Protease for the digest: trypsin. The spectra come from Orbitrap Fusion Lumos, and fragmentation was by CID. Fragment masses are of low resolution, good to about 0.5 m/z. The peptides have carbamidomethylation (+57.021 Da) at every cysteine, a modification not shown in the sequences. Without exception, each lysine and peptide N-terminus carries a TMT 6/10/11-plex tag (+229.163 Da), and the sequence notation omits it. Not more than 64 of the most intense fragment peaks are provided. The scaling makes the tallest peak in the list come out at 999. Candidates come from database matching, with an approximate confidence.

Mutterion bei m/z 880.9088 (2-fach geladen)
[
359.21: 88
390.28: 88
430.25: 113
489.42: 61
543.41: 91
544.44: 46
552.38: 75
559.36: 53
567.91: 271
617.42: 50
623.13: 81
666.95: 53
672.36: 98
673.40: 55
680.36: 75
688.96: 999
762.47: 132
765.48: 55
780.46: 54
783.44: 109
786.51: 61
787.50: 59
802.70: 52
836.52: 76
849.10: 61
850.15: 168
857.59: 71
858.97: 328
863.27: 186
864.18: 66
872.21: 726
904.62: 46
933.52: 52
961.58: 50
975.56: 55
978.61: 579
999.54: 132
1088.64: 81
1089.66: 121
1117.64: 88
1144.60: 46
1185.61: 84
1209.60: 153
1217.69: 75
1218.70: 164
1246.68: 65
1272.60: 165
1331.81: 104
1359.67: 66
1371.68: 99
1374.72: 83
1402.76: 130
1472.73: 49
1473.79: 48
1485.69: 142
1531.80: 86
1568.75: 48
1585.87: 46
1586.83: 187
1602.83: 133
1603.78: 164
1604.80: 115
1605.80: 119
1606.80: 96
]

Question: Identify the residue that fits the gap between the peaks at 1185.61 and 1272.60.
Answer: A residue mass of 87.03, that of serine (S), matches the observed gap of 86.99.

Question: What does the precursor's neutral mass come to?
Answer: 1759.803 Da. Working: subtract the proton mass 1.00728 from the m/z, then multiply by 2.

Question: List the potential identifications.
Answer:
  CVSGEGNFEFETR	99%

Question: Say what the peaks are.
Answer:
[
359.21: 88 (?)
390.28: 88 (b1)
430.25: 113 (?)
489.42: 61 (b2)
543.41: 91 (?)
544.44: 46 (?)
552.38: 75 (y4)
559.36: 53 (b3-17)
567.91: 271 (?)
617.42: 50 (?)
623.13: 81 (?)
666.95: 53 (?)
672.36: 98 (?)
673.40: 55 (?)
680.36: 75 (?)
688.96: 999 (?)
762.47: 132 (b5)
765.48: 55 (?)
780.46: 54 (?)
783.44: 109 (?)
786.51: 61 (?)
787.50: 59 (?)
802.70: 52 (?)
836.52: 76 (?)
849.10: 61 (?)
850.15: 168 (?)
857.59: 71 (?)
858.97: 328 (?)
863.27: 186 (?)
864.18: 66 (?)
872.21: 726 (parent-18^2)
904.62: 46 (?)
933.52: 52 (b7)
961.58: 50 (?)
975.56: 55 (?)
978.61: 579 (?)
999.54: 132 (y8)
1088.64: 81 (?)
1089.66: 121 (?)
1117.64: 88 (?)
1144.60: 46 (?)
1185.61: 84 (y10)
1209.60: 153 (b9)
1217.69: 75 (?)
1218.70: 164 (?)
1246.68: 65 (?)
1272.60: 165 (y11)
1331.81: 104 (?)
1359.67: 66 (?)
1371.68: 99 (y12)
1374.72: 83 (?)
1402.76: 130 (?)
1472.73: 49 (?)
1473.79: 48 (?)
1485.69: 142 (b11)
1531.80: 86 (?)
1568.75: 48 (b12-18)
1585.87: 46 (?)
1586.83: 187 (b12)
1602.83: 133 (?)
1603.78: 164 (?)
1604.80: 115 (?)
1605.80: 119 (?)
1606.80: 96 (?)
]